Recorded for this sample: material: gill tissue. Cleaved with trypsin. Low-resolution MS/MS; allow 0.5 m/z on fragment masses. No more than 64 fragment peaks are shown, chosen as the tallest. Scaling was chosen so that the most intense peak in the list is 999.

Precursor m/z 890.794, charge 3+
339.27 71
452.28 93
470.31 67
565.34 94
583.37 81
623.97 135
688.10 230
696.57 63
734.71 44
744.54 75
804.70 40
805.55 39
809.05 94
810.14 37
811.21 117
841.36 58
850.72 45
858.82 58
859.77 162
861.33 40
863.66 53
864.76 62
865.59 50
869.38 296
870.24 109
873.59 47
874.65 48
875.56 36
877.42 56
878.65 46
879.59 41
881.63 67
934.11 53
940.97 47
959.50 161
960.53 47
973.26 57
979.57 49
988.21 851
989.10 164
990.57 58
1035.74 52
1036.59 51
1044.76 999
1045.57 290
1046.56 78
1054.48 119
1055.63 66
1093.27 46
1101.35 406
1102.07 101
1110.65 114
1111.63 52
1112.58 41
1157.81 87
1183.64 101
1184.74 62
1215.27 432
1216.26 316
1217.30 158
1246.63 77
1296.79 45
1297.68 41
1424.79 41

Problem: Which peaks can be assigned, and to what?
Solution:
565.34  y5+
1246.63  y11+
623.97  y11++
688.10  y12++
744.54  y13++
809.05  y14++
859.77  y15++
959.50  y17++
988.21  y18++
1044.76  y19++
1101.35  y20++
1157.81  y21++
470.31  b4+
583.37  b5+
696.57  b6+
1054.48  b10+
1183.64  b11+
1296.79  b12+
1424.79  b13+
339.27  b3-H2O+
452.28  b4-H2O+
1055.63  b10+ isotope
1184.74  b11+ isotope
1297.68  b12+ isotope

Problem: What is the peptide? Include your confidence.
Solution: EINLIIGEATEIKPNENQVM[Oxidation]VGDK
Est. probability: 99%